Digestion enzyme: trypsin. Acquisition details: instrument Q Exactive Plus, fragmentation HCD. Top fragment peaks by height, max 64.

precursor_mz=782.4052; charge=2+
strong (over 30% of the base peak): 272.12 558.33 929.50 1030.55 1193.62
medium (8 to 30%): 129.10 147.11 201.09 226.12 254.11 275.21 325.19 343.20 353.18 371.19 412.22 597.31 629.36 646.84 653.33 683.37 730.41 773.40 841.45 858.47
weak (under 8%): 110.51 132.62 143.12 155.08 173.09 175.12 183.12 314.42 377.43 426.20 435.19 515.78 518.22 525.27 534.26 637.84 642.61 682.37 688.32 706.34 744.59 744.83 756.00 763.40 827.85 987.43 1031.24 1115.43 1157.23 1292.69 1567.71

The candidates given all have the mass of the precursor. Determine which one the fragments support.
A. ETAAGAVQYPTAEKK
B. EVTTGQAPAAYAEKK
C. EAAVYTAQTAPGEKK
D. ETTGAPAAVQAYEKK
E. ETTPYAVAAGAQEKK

The answer is C. Matched b and y ions stand at 2 for A, 2 for B, 19 for C, 2 for D and 2 for E.

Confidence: very high, 99%
Peaks accounted for:
129.10,y1-H2O+
147.11,y1+
155.08,internal PG
173.09,a2+
201.09,b2+
226.12,internal APG
254.11,b3-H2O+
272.12,b3+
275.21,y2+
343.20,a4+
353.18,b4-H2O+
371.19,b4+
412.22,internal PGEK
515.78,y10++
534.26,b5+
558.33,y5+
597.31,y11++
629.36,y6+
637.84,y12-H2O++
646.84,y12++
682.37,y13++
688.32,b7-H2O+
706.34,b7+
730.41,y7+
773.40,parent-H2O++
841.45,y8-NH3+
858.47,y8+
929.50,y9+
1030.55,y10+
1193.62,y11+
1292.69,y12+